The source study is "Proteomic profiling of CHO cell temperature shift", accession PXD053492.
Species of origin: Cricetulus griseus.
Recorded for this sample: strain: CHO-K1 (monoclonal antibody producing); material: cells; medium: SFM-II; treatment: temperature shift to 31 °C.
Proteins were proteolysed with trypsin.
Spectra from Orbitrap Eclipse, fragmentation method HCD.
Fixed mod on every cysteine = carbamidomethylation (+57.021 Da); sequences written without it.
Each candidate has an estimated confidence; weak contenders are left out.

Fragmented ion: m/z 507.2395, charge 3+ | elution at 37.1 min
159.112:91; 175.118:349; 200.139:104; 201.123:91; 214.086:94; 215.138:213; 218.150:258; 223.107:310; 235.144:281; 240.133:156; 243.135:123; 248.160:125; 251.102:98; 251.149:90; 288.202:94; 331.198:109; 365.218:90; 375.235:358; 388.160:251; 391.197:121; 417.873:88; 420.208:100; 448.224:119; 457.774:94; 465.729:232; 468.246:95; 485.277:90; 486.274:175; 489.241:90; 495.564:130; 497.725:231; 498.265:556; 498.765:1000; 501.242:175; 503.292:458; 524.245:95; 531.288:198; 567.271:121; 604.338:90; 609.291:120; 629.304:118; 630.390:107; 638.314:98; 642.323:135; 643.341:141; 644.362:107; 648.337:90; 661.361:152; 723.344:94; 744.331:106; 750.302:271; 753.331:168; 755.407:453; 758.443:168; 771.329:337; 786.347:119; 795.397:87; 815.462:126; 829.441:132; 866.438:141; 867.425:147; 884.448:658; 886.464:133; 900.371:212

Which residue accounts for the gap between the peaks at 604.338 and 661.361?
Observed difference: 57.023. Matching residue: glycine (G). Residue mass: 57.021.

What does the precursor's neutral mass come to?
It is 1518.697 Da, since (m/z − 1.00728) × 3 gives that value.

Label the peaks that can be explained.
y1 (175.118); a2 (223.107); b2 (251.102); y3 (375.235); b3 (388.160); y4-H2O (485.277); b4 (501.242); y4 (503.292); y5 (604.338); b5 (629.304); y6 (661.361); b6 (744.331)

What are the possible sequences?
#1 SYHLQDDGTQTVR - 0.99
Another precursor seems to contribute: KELNYFAK, charge 2, m/z 506.77; its peaks: y2 (218.150); y3 (365.218); y5 (642.323); b5 (648.337); y6 (755.407); b6 (795.397); b7 (866.438); y7 (884.448)